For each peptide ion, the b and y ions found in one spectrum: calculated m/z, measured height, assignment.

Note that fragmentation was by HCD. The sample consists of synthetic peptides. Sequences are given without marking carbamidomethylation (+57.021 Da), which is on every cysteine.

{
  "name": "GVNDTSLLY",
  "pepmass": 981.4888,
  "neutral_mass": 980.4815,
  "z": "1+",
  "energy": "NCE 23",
  "mass": [271.1401,295.1652,386.1670,408.2493,487.2147,495.2813,574.2467,596.3290,687.3308,711.3560,800.4149,825.3989],
  "abundance": [20,30,70,10,250,40,240,30,740,10,1000,40],
  "label": ["b3","y2","b4","y3","b5","y4","b6","y5","b7","y6","b8","y7"]
}

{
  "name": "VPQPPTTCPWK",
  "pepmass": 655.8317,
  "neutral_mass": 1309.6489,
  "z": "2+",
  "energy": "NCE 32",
  "mass": [147.1128,197.1284,325.1870,333.1921,422.2398,430.2449,445.2155,493.7419,590.2755,606.2975,691.3232,792.3709,889.4236,986.4764,1114.5350,1211.5878],
  "abundance": [60,80,70,10,10,70,70,350,20,90,40,40,220,1000,20,20],
  "label": ["y1","b2","b3","y2","b4","y3","y7++","y8++","y4","y10++","y5","y6","y7","y8","y9","y10"]
}

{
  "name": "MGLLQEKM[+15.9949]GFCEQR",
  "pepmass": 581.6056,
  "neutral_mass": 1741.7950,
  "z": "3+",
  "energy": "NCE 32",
  "mass": [175.1190,189.0692,302.1533,303.1775,415.2374,432.2201,472.1917,536.2391,576.2830,592.2508,600.7604,664.7897,672.3385,721.3318,739.3192,777.8738,796.3406,806.3845,943.3760,1071.4711,1200.5135,1311.5894],
  "abundance": [120,630,680,240,30,120,20,270,20,670,230,330,20,760,140,210,680,1000,350,130,110,20],
  "label": ["y1","b2","b3","y2","b4","y3","y7++","y8++","b10++","y4","y9++","y10++","b6","y11++","y5","y12++","y6","y13++","y7","y8","y9","b11"]
}

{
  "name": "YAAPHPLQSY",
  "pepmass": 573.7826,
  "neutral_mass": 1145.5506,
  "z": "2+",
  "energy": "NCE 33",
  "mass": [182.0812,235.1077,269.1132,375.7003,397.1718,403.1976,439.7296,483.2456,492.2509,510.2558,540.2565,607.3086,637.3093,744.3675,750.3933,841.4203,878.4519,912.4574,965.4839,983.4945],
  "abundance": [770,1000,580,30,80,40,30,20,20,20,280,500,40,160,170,250,230,260,100,190],
  "label": ["y1","b2","y2","b7++","y3","b4","b8++","b9++","y9++","y4","b5","y5","b6","y6","b7","y7","b8","y8","b9","y9"]
}